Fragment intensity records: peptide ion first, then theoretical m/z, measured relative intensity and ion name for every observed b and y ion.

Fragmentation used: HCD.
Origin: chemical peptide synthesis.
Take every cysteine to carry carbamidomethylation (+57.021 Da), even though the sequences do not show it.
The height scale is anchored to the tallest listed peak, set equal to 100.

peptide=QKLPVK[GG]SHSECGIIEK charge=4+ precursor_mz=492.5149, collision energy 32
- {147.113, 83.0} y1
- {195.123, 9.0} y3++
- {257.161, 6.0} b2
- {276.155, 63.0} y2
- {360.191, 4.0} y6++
- {370.245, 27.0} b3
- {389.239, 100.0} y3
- {416.895, 3.0} b10+++
- {468.229, 5.0} y8++
- {502.324, 15.0} y4
- {533.272, 39.0} y13+++
- {536.758, 12.0} y9++
- {559.345, 40.0} y5
- {566.366, 5.0} b5
- {580.274, 36.0} y10++
- {624.838, 7.0} b10++
- {701.343, 66.0} y11++
- {719.376, 37.0} y6
- {733.364, 10.0} b12++
- {750.877, 15.0} y12++
- {799.404, 50.0} y13++
- {848.418, 11.0} y7
- {855.946, 6.0} y14++
- {935.450, 25.0} y8
- {1072.509, 6.0} y9
- {1159.541, 8.0} y10

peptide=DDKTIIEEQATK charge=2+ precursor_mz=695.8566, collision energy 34
- {147.113, 25.0} y1
- {231.061, 6.0} b2
- {248.160, 35.0} y2
- {319.198, 31.0} y3
- {359.156, 25.0} b3
- {447.256, 28.0} y4
- {460.204, 53.0} b4
- {472.732, 2.0} b8++
- {573.288, 16.0} b5
- {576.299, 39.0} y5
- {580.830, 15.0} y10++
- {638.343, 6.0} y11++
- {686.372, 6.0} b6
- {705.341, 59.0} y6
- {815.415, 4.0} b7
- {818.425, 100.0} y7
- {931.509, 78.0} y8
- {944.457, 4.0} b8
- {1032.557, 76.0} y9
- {1160.652, 2.0} y10

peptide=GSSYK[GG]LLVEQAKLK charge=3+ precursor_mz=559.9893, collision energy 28
- {145.061, 22.0} b2
- {147.113, 19.0} y1
- {260.197, 17.0} y2
- {294.197, 4.0} y5++
- {358.719, 11.0} y6++
- {388.292, 11.0} y3
- {408.253, 28.0} y7++
- {432.235, 6.0} b7++
- {459.329, 20.0} y4
- {464.795, 17.0} y8++
- {521.337, 13.0} y9++
- {587.388, 38.0} y5
- {637.294, 15.0} b5
- {642.406, 42.0} y10++
- {709.886, 4.0} b12++
- {716.430, 100.0} y6
- {723.938, 48.0} y11++
- {750.378, 47.0} b6
- {767.454, 75.0} y12++
- {815.499, 71.0} y7
- {863.462, 42.0} b7
- {928.583, 20.0} y8
- {962.531, 12.0} b8
- {1041.667, 12.0} y9
- {1091.573, 4.0} b9

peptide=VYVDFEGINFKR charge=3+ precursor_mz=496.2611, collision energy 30
- {175.119, 21.9} y1
- {263.139, 63.4} b2
- {303.214, 6.1} y2
- {339.208, 1.2} y5++
- {367.719, 12.2} y6++
- {432.240, 14.6} y7++
- {450.282, 12.2} y3
- {505.775, 69.5} y8++
- {563.288, 78.0} y9++
- {564.325, 41.5} y4
- {612.822, 98.8} y10++
- {677.409, 11.0} y5
- {694.354, 31.7} y11++
- {734.431, 100.0} y6
- {863.473, 50.0} y7
- {1010.542, 30.5} y8
- {1125.569, 42.7} y9

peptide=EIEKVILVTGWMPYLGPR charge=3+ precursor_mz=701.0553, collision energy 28
- {243.134, 2.0} b2
- {329.193, 6.0} y3
- {351.700, 20.0} y6++
- {417.221, 6.0} y7++
- {442.277, 5.0} y4
- {599.340, 2.0} b5
- {605.341, 5.0} y5
- {700.386, 5.0} b12++
- {702.393, 100.0} y6
- {712.424, 5.0} b6
- {825.508, 8.0} b7
- {833.434, 21.0} y7
- {924.576, 8.0} b8
- {1019.513, 8.0} y8
- {1025.624, 3.0} b9
- {1076.535, 10.0} y9
- {1082.646, 15.0} b10
- {1177.582, 6.0} y10
- {1268.725, 4.0} b11
- {1399.765, 2.0} b12

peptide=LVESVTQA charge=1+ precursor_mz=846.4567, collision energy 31
- {213.160, 100.0} b2
- {218.114, 23.0} y2
- {319.161, 55.2} y3
- {342.202, 33.3} b3
- {418.230, 8.0} y4
- {429.234, 56.3} b4
- {528.303, 11.5} b5
- {629.350, 17.2} b6

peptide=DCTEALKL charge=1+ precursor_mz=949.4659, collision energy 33
- {260.197, 92.0} y2
- {276.065, 65.0} b2
- {373.281, 27.0} y3
- {377.113, 37.0} b3
- {444.318, 25.0} y4
- {506.155, 72.0} b4
- {573.361, 8.0} y5
- {577.192, 100.0} b5
- {674.408, 8.0} y6
- {690.276, 21.0} b6
- {818.371, 4.0} b7
- {834.439, 11.0} y7

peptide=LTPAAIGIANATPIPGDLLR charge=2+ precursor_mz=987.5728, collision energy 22
- {175.119, 3.0} y1
- {288.203, 1.0} y2
- {383.229, 1.0} b4
- {401.287, 3.0} y3
- {454.266, 11.0} b5
- {567.350, 17.0} b6
- {573.336, 1.0} y5
- {624.372, 8.0} b7
- {670.388, 48.0} y6
- {737.456, 16.0} b8
- {760.943, 2.0} y15++
- {796.462, 2.0} y16++
- {808.493, 11.0} b9
- {880.525, 100.0} y8
- {922.536, 5.0} b10
- {931.031, 1.0} y19++
- {981.573, 23.0} y9
- {993.573, 11.0} b11
- {1052.610, 8.0} y10
- {1094.620, 16.0} b12
- {1166.653, 18.0} y11
- {1237.690, 24.0} y12
- {1304.757, 14.0} b14
- {1350.774, 5.0} y13
- {1407.795, 27.0} y14
- {1520.880, 7.0} y15

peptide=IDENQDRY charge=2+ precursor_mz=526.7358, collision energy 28
- {182.081, 12.0} y1
- {229.118, 36.0} b2
- {338.182, 7.0} y2
- {358.161, 6.0} b3
- {412.680, 5.0} y6++
- {453.209, 11.0} y3
- {470.194, 4.0} y7++
- {581.268, 11.0} y4
- {695.311, 31.0} y5
- {824.353, 68.0} y6
- {939.380, 100.0} y7

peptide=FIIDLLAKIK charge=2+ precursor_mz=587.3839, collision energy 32
- {147.113, 10.0} y1
- {260.197, 9.0} y2
- {261.160, 61.0} b2
- {343.252, 2.0} y6++
- {374.244, 4.0} b3
- {388.292, 13.0} y3
- {400.766, 2.0} y7++
- {457.308, 17.0} y8++
- {459.329, 18.0} y4
- {489.271, 13.0} b4
- {513.850, 7.0} y9++
- {572.413, 20.0} y5
- {602.355, 5.0} b5
- {685.497, 22.0} y6
- {715.439, 2.0} b6
- {786.476, 2.0} b7
- {800.524, 51.0} y7
- {913.608, 100.0} y8
- {1026.692, 5.0} y9